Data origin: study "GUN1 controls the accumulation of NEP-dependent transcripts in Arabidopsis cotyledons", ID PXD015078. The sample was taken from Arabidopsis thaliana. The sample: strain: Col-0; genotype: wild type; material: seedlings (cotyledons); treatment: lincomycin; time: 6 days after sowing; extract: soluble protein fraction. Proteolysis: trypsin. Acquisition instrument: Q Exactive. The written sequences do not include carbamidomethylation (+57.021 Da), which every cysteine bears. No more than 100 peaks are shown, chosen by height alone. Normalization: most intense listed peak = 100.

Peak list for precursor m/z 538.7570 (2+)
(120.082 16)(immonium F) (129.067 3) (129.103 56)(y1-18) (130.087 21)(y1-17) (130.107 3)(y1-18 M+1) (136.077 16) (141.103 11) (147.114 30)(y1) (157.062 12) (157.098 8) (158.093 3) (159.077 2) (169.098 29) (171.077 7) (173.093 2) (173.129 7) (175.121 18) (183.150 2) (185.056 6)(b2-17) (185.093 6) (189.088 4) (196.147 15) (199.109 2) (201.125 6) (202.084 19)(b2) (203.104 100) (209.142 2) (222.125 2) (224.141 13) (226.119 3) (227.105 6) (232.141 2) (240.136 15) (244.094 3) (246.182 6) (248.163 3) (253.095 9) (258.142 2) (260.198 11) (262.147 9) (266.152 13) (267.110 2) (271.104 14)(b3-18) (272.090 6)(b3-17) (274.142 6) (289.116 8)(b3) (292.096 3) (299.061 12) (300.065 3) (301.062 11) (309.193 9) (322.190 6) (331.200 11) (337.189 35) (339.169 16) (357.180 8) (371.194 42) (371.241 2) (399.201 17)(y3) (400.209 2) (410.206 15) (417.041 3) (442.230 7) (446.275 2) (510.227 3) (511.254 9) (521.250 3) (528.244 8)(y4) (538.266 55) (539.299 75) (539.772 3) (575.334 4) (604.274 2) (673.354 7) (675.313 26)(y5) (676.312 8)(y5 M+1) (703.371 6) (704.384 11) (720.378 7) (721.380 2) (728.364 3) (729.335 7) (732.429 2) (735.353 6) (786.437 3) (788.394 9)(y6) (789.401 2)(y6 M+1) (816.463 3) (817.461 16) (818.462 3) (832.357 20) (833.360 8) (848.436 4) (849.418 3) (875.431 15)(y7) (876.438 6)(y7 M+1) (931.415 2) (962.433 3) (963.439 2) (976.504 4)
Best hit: SNSLFEHDK [secure, 99%]
Chemical formula: C46H69N13O17
Error: +5.6 ppm
Intensity explained: 25%
Bonds covered: 6 of 8
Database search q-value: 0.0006
Order not shown by the fragments: S1-N2, H7-D8